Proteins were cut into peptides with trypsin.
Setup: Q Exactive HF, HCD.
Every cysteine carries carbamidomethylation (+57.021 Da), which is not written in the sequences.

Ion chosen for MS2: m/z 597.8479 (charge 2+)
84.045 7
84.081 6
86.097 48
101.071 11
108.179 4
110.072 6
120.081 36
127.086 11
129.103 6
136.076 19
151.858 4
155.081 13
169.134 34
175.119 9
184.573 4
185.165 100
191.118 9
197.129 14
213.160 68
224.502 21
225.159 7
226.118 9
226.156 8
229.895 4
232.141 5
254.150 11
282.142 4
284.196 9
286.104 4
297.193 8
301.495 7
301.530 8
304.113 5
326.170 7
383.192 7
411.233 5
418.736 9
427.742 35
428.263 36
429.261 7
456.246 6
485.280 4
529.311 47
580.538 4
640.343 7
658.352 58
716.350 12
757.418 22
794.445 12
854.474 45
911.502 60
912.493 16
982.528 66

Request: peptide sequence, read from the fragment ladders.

A precursor at m/z 597.8479 with charge 2+ means a neutral mass of 1193.681 Da.

From the C-terminus, the y series, with water plus one proton (19.018) as its origin:
y1 175.119: +156.101 = R
y2 232.141: +57.022 = G
y4 428.263: +196.122 = maybe P + V; order not shown
y5 529.311: +101.048 = T
y6 658.352: +129.041 = E
y7 757.418: +99.066 = V
y8 854.474: +97.056 = P
y9 911.502: +57.028 = G
y10 982.528: +71.026 = A
Gap between the last y ion and the whole peptide (MH+): 212.16 = maybe L/I + V; order not shown

b-ion series, N-terminus onward, starting at 1.007 (a proton):
b2 213.160: +212.153 = maybe L/I + V; order not shown
b3 284.196: +71.036 = A

These steps get as far as <gap 212.153>AGPVET<gap 196.122>GR, leaving the gaps open.

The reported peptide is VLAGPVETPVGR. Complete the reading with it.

The gap of 212.153 is VL, calculated 212.152.
The gap of 196.122 is PV, calculated 196.121.
Whole peptide: calculated 1193.677 Da, measured 1193.681.

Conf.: confident
Fragment annotation:
imm. E-18 84.045
imm. L/I 86.097
int GP-28 127.086
int GP 155.081
int PV-28 169.134
y1 175.119
a2 185.165
int PV 197.129
b2 213.160
int AGP 226.118
y2 232.141
int GPV 254.150
b3 284.196
int PVE 326.170
int GPVE 383.192
y4-17 411.233
y8-18(2+) 418.736
y8(2+) 427.742
y4 428.263
y9(2+) 456.246
y5 529.311
y6-18 640.343
y6 658.352
y7 757.418
y8 854.474
y9 911.502
y10 982.528